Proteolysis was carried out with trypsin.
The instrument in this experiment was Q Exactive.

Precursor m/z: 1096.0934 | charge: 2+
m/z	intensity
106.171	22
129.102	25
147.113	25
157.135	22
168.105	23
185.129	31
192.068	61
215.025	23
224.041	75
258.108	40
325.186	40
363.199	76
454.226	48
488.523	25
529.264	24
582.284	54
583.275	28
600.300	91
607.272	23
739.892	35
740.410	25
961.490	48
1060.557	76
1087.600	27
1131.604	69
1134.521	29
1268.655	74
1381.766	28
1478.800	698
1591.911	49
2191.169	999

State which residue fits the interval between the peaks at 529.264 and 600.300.
Spacing 71.036 -> alanine (A), residue mass 71.037.

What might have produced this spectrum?
ALEQSALPIHAVQLIEDTSR [99%]

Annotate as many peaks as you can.
157.135 (a2), 185.129 (b2), 258.108 (internal-EQ), 363.199 (y3), 529.264 (b5), 582.284 (b6-H2O), 583.275 (b6-NH3), 600.300 (b6), 607.272 (y5), 739.892 (y13^2), 961.490 (y8), 1060.557 (y9), 1131.604 (b11), 1268.655 (y11), 1381.766 (y12), 1478.800 (y13), 1591.911 (y14), 2191.169 (precursor)